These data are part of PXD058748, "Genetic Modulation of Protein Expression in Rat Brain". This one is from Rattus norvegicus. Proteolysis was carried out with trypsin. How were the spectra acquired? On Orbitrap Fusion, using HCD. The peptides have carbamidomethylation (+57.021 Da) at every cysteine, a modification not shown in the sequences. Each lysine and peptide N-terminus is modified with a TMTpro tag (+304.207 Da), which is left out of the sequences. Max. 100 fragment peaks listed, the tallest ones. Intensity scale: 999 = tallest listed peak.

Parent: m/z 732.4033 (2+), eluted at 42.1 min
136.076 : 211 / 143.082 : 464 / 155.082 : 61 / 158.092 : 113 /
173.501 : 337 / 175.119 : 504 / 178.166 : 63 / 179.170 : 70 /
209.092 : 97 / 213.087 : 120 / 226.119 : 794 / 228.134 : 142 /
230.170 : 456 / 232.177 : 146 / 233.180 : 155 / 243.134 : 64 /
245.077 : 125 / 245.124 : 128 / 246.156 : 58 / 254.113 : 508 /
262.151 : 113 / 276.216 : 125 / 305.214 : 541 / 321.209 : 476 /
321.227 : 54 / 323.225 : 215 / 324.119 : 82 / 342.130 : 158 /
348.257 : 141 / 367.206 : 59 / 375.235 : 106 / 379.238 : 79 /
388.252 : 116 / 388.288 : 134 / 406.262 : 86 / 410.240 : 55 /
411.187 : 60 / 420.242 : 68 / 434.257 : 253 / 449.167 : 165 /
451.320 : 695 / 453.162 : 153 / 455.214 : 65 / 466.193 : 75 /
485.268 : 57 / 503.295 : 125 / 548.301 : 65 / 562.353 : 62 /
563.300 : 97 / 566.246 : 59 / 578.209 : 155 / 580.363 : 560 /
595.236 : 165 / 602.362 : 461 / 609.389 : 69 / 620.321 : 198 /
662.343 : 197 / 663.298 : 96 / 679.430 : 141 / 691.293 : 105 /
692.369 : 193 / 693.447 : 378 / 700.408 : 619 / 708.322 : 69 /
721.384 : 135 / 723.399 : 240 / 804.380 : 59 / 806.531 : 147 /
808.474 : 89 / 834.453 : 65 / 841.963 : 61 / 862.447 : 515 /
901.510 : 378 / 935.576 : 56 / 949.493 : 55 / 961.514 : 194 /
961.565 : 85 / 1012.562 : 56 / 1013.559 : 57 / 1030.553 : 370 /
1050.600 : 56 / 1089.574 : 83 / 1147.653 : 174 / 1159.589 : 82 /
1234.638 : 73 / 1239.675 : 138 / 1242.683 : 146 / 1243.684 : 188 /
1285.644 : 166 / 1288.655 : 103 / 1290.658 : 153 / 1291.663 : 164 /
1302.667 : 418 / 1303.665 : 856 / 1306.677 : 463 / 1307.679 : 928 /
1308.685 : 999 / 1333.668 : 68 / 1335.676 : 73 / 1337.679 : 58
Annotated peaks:
* 175.119 = y1
* 262.151 = y2
* 375.235 = y3
* 503.295 = y4
* 602.362 = y5
* 901.510 = y8
* 1030.553 = y9
* 434.257 = b1
* 563.300 = b2
* 620.321 = b3
* 862.447 = b5
* 961.514 = b6
* 1089.574 = b7
* 158.092 = y1-NH3
* 245.124 = y2-NH3
* 406.262 = a1
* 834.453 = a5
* 723.399 = precursor-H2O^2
* 305.214 = tag ion
Assignment: EEGLEVQISR (prob. 0.99)
Mods: only the fixed ones | Molecular formula: C56[13C]7H107N15[15N]2O22 | Calculated monoisotopic mass: 1462.7952 Da | Matched intensity: 22% | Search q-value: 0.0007 | Protein's organism: Rattus norvegicus